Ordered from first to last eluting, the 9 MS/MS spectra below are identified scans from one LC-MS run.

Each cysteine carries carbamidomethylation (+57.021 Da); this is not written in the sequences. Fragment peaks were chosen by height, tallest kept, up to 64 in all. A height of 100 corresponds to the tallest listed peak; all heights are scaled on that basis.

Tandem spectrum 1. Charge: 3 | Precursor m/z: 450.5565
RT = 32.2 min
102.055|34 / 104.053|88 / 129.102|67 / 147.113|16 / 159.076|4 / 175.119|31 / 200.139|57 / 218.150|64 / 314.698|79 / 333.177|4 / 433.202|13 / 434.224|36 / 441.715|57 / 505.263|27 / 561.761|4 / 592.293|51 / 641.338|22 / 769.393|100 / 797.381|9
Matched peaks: imm(E) = 102.055 | y(1)-H2O = 129.102 | y(1) = 147.113 | a(2) = 200.139 | y(2) = 218.150 | y(3) = 333.177 | y(4) = 434.224 | y(5) = 505.263 | y(11)^2 = 561.761 | y(6) = 592.293
Best candidate: NLKDGTESATDAK
Reliability: high, 99%

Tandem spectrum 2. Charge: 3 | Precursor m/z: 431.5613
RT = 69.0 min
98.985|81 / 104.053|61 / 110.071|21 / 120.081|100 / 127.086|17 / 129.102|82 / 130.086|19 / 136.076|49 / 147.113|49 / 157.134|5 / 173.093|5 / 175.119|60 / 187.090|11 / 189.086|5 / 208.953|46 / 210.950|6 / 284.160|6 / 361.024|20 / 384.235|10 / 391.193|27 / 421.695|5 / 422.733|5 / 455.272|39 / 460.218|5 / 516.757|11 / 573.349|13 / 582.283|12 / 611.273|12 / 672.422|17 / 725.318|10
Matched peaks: imm(Y) = 136.076 | y(1) = 175.119 | b(3) = 384.235 | y(3) = 391.193 | b(4) = 455.272 | y(5) = 611.273 | y(6) = 725.318
Best candidate: RNLALNGYSER
Reliability: high, 99%

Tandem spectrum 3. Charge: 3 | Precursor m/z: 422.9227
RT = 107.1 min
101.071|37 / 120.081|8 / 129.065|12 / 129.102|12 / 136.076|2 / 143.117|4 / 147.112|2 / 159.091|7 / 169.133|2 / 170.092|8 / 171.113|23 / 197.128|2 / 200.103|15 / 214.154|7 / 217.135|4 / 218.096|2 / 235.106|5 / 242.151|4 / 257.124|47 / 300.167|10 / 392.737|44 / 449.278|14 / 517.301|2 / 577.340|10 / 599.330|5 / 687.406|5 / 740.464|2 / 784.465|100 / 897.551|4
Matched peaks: imm(Q) = 101.071 | internal GA = 129.065 | a(2) = 143.117 | b(2) = 171.113 | internal AQ = 200.103 | a(3) = 214.154 | b(3) = 242.151 | internal GAQ = 257.124 | y(7)^2 = 392.737 | y(8)^2 = 449.278 | y(4) = 517.301 | y(11)^2 = 577.340 | y(6) = 687.406 | y(7) = 784.465 | y(8) = 897.551
Best candidate: LGAQLPGLVKRD
Reliability: high, 99%

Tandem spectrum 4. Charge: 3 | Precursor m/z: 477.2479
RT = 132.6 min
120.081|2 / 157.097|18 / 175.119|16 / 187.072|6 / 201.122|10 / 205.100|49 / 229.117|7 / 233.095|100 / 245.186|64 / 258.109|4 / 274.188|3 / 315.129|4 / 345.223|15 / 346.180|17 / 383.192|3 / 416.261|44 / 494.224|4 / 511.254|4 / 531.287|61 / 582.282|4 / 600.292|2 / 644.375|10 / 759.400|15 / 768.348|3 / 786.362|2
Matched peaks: y(1) = 175.119 | internal AAD = 258.109 | y(2) = 274.188 | b(3) = 315.129 | y(3) = 345.223 | y(4) = 416.261 | b(5)-H2O = 511.254 | y(5) = 531.287 | b(6)-H2O = 582.282 | b(6) = 600.292 | y(6) = 644.375 | y(7) = 759.400 | b(8)-H2O = 768.348 | b(8) = 786.362
Best candidate: QADLTAADLDAAVR
Reliability: high, 99%

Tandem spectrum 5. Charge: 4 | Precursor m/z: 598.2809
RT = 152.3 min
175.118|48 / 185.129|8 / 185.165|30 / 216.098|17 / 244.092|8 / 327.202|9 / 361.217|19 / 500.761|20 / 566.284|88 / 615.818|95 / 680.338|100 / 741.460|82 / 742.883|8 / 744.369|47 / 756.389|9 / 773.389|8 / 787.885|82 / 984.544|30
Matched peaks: y(1) = 175.118 | internal AL = 185.129 | internal SQ = 216.098 | internal DQ = 244.092 | y(3) = 361.217 | y(9)^2 = 500.761 | y(10)^2 = 566.284 | y(11)^2 = 615.818 | y(12)^2 = 680.338 | y(13)^2 = 744.369 | y(7) = 773.389 | y(14)^2 = 787.885
Best candidate: ADQAMDALSQEVMARPEADSVR
Reliability: fairly high, 90%

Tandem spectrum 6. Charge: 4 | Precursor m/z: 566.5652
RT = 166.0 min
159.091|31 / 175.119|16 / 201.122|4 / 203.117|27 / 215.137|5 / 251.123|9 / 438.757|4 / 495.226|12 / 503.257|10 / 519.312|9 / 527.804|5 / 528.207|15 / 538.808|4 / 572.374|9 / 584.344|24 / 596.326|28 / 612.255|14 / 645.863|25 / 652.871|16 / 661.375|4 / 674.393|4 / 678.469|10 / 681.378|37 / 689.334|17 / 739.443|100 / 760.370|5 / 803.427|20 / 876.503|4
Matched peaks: y(1) = 175.119 | internal SI = 201.122 | internal IT = 215.137 | y(8)^2 = 438.757 | b(10)-H2O^2 = 527.804 | y(10)^2 = 538.808 | y(11)^2 = 596.326 | y(12)^2 = 645.863 | b(6) = 674.393 | y(13)^2 = 681.378 | y(7) = 739.443 | b(7) = 803.427 | y(8) = 876.503
Best candidate: LKEFGVEVAVDSIHPGPVITR
Reliability: fairly high, 90%

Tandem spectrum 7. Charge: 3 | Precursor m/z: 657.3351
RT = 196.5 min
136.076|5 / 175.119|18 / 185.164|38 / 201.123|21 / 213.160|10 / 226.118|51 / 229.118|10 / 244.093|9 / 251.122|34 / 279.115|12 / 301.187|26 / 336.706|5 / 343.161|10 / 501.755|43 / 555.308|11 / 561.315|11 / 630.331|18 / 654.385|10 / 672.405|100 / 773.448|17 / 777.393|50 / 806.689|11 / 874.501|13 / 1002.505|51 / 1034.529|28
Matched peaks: y(1) = 175.119 | internal LV-CO = 185.164 | internal LV = 213.160 | internal PQ = 226.118 | a(2) = 251.122 | b(2) = 279.115 | y(6)^2 = 336.706 | y(6) = 672.405 | y(7) = 773.448 | y(8) = 874.501 | y(9) = 1034.529
Best candidate: MFATLFPQCTTPTLVSR
Reliability: fairly high, 90%

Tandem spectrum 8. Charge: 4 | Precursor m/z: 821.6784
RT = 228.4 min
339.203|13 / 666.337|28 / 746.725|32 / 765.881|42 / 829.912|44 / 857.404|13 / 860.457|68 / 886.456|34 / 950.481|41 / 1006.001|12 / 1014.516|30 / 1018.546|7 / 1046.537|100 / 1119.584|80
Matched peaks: internal PLQ = 339.203 | y(11)^2 = 666.337 | y(19)^3 = 746.725 | y(13)^2 = 765.881 | y(14)^2 = 829.912 | b(8) = 860.457 | y(15)^2 = 886.456 | y(16)^2 = 950.481 | y(17)-NH3^2 = 1006.001 | y(17)^2 = 1014.516 | a(9) = 1018.546 | b(9) = 1046.537 | y(9) = 1119.584
Best candidate: GRFDLLSAWPLQQLQAQPDEDGRVFLQR
Reliability: fairly high, 90%

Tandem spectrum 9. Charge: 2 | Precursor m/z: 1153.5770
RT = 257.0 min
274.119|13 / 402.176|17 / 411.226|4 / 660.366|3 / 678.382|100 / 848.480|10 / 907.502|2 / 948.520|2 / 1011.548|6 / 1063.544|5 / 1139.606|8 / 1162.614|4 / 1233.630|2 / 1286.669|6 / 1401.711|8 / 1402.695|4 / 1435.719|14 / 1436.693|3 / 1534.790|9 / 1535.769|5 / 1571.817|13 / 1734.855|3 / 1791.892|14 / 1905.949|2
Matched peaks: b(2) = 274.119 | b(3) = 402.176 | y(3) = 411.226 | y(6)-H2O = 660.366 | y(6) = 678.382 | y(8) = 848.480 | y(9) = 1011.548 | y(11) = 1139.606 | y(12) = 1286.669 | y(13) = 1401.711 | y(15) = 1571.817 | y(16) = 1734.855 | y(17) = 1791.892
Best candidate: SWQLGYGLDFGAYGIPGLTYK
Reliability: high, 99%

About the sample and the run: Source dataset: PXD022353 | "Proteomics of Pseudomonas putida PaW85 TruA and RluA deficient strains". Sample source (organism): Pseudomonas putida KT2440. Recorded for this sample: strain: PaW85 (KT2440 isogenic); material: whole cells; genotype: wild type; medium: M9 glucose + casamino acids; time: mid-log phase. Digestion enzyme: trypsin. Which instrument? LTQ Orbitrap XL.